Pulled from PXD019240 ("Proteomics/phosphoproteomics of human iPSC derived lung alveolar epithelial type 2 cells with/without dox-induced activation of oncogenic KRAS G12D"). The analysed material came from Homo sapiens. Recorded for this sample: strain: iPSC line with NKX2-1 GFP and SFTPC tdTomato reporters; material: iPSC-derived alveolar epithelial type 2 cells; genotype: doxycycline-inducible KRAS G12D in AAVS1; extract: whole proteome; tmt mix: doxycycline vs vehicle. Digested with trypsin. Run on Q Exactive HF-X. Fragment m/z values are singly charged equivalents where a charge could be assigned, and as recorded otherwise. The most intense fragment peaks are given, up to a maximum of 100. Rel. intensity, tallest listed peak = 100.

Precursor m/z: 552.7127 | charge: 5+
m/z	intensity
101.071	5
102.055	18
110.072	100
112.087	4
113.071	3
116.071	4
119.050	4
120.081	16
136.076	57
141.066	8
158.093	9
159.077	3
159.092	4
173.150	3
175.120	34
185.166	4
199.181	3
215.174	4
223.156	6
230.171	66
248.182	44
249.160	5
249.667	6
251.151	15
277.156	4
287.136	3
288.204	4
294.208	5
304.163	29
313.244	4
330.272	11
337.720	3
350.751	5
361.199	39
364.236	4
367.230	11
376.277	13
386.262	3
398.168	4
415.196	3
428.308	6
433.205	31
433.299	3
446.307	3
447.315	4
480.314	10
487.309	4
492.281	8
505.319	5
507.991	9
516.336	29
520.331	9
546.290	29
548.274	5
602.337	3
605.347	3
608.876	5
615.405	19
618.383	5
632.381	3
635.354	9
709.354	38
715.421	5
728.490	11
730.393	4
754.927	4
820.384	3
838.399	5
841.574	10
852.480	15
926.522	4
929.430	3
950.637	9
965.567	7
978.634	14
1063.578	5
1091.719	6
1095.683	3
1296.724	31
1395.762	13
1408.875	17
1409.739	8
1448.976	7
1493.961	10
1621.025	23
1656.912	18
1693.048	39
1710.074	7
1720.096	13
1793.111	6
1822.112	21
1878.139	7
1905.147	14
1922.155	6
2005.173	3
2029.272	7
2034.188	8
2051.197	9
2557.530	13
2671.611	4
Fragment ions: 175.12 is y1, 304.16 is y2, 433.21 is y3, 546.29 is y4, 709.35 is y5, 838.40 is y6, 159.08 is b2, 516.34 is b3, 615.41 is b4, 728.49 is b5, 841.57 is b6, 978.63 is b7, 1091.72 is b8, 1448.98 is b9, 1693.05 is b11, 1922.16 is b13, 2051.20 is b14, 158.09 is y1-NH3, 287.14 is y2-NH3, 415.20 is y3-H2O, 820.38 is y6-H2O, 141.07 is b2-H2O, 249.67 is b3-H2O^2, 2034.19 is b14-NH3, 950.64 is a7, 223.16 is int. LH-CO, 249.16 is int. YL-CO, 251.15 is int. LH, 277.16 is int. YL, 364.24 is int. ILH, 487.31 is int. K[TMT6plex]E, 602.34 is int. K[TMT6plex]ED, 715.42 is int. LK[TMT6plex]ED, 730.39 is int. K[TMT6plex]EDQ, 101.07 is imm(Q), 102.06 is imm(E), 110.07 is imm(H), 112.09 is imm(R-NH3), 136.08 is imm(Y), 230.17 is intact tag
Potential peptides: {"GTK[TMT6plex]VILHLK[TMT6plex]EDQTEYLEER": 0.99}
PTMs: a TMT 6/10/11-plex tag on K3 and a TMT 6/10/11-plex tag on K9 | Formula: C117[13C]8H205N29[15N]2O38 | Precursor error: +0.0 ppm | Bond coverage: 15 of 18 | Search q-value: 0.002 | Neutral mass: 2758.527 Da